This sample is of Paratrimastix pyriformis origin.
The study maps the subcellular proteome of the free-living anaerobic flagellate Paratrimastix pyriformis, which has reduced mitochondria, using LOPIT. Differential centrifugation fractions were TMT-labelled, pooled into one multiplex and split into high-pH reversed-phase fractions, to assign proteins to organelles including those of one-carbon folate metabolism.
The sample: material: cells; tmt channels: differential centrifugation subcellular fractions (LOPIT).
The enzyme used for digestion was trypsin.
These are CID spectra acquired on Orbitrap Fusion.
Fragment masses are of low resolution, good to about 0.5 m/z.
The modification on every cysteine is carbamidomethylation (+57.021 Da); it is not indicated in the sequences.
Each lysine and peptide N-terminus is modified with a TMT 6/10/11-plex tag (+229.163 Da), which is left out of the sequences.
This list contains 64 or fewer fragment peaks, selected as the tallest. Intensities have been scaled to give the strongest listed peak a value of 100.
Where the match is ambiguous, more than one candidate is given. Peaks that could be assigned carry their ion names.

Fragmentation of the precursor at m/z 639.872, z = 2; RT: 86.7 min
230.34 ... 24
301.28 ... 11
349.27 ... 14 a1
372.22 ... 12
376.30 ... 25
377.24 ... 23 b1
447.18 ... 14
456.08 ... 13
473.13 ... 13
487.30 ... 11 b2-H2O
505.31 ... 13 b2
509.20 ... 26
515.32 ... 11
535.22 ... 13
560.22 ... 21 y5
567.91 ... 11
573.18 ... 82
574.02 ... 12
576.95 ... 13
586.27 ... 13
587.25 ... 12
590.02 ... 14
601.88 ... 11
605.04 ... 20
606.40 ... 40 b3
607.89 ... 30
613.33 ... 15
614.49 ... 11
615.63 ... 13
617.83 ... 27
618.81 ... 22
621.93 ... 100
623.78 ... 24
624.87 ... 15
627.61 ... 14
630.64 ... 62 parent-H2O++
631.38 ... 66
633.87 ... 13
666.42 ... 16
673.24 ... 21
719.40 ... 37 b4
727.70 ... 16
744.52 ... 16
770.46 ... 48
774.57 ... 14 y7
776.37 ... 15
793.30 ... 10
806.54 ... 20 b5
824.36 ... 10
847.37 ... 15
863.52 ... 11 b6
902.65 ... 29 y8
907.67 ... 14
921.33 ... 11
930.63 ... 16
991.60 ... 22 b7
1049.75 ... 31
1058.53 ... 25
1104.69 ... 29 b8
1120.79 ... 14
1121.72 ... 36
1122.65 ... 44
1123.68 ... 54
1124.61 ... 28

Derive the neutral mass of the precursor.
1277.729 Da [(m/z − 1.00728) × 2].

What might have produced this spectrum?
{"FQTLSGQLR": "99%"}

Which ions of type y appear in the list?
y5, y7 and y8.